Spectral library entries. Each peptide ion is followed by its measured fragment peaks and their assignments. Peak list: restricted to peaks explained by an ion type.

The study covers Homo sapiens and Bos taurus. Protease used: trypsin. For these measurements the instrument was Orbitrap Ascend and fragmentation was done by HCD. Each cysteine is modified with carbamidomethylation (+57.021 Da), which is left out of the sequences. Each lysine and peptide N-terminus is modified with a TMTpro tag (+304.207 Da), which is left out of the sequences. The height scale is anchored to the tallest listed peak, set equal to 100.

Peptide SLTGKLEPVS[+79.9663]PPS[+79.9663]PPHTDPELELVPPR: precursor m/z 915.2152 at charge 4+
175.117 [7] [y1]  227.100 [5] [int. EP]  305.211 [5] [tag ion]  352.194 [11] [y3-NH3]  369.220 [35] [y3]
548.240 [6] [int. PPHTD]  548.348 [11] [b5^2]  581.372 [8] [y5]  604.890 [13] [b6^2]  669.410 [69] [b7^2]
767.474 [6] [b9^2]  798.910 [30] [y14^2]  801.981 [62] [b10-H3PO4^2]  823.498 [7] [y7]  833.429 [11] [y15-H3PO4^2]
833.927 [18] [y15-H3PO4^2 isotope]  890.728 [22] [prec-H3PO4^4]  890.973 [100] [b11-NH3^2]  930.475 [17] [y17-H3PO4^2]  979.463 [15] [y17^2]
982.531 [9] [b13-H3PO4^2]  1049.588 [74] [y9]  1164.615 [9] [y10]  1265.658 [13] [y11]  1337.820 [9] [b7]
1402.724 [9] [y12]  1499.774 [12] [y13]  1762.884 [8] [y16-H3PO4]
Estimated probability: 0.99

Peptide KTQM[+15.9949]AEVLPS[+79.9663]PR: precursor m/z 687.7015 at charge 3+
175.118 [22] [y1]  272.170 [65] [y2]  305.212 [44] [tag ion]  438.242 [15] [y4-H3PO4]  483.813 [7] [b3^2]
592.846 [7] [b5^2]  650.387 [7] [y6-H3PO4]  655.043 [54] [prec-H3PO4^3]  655.378 [100] [prec-H3PO4^3 isotope]  657.367 [9] [b6^2]
706.900 [15] [b7^2]  763.439 [9] [b8^2]
Estimated probability: 0.99